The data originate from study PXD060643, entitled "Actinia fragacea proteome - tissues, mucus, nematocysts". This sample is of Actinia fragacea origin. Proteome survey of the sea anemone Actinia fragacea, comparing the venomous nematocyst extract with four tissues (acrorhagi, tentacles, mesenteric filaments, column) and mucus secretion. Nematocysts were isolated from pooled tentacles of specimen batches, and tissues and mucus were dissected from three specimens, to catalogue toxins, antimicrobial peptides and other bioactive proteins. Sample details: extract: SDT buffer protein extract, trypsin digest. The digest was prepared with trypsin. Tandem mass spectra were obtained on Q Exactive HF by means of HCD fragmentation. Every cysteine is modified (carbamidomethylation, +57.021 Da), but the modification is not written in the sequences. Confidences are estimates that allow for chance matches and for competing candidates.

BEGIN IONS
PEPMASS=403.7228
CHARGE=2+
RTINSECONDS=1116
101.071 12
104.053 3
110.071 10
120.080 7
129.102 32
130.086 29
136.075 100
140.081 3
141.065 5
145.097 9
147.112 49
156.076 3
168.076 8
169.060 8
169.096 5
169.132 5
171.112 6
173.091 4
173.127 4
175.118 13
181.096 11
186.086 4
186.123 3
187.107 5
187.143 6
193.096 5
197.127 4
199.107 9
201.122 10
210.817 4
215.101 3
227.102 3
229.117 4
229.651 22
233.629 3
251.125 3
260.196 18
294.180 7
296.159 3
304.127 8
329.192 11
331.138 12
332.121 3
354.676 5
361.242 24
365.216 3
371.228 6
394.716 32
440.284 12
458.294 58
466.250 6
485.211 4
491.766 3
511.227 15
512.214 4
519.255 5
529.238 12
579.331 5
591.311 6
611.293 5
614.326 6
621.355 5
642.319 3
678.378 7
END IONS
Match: QGYPTIK
Estimated confidence: low, 50%
Not ruled out: QGYPTLK - low, 50%
Measured neutral mass: 805.431 Da
Ion assignments (top candidate):
a1 101.071
y1-H2O 129.102
y1-NH3 130.086
Y immonium 136.075
y1 147.112
b2-H2O 168.076
b2-NH3 169.060
internal-PT-CO 171.112
internal-PT-H2O 181.096
b2 186.086
internal-PT 199.107
y4 2+ 229.651
y2 260.196
b3-H2O 331.138
b3-NH3 332.121
y3 361.242
p-H2O 2+ 394.716
y4-H2O 440.284
y4 458.294
b5-H2O 529.238
y5 621.355
b6-H2O 642.319
y6 678.378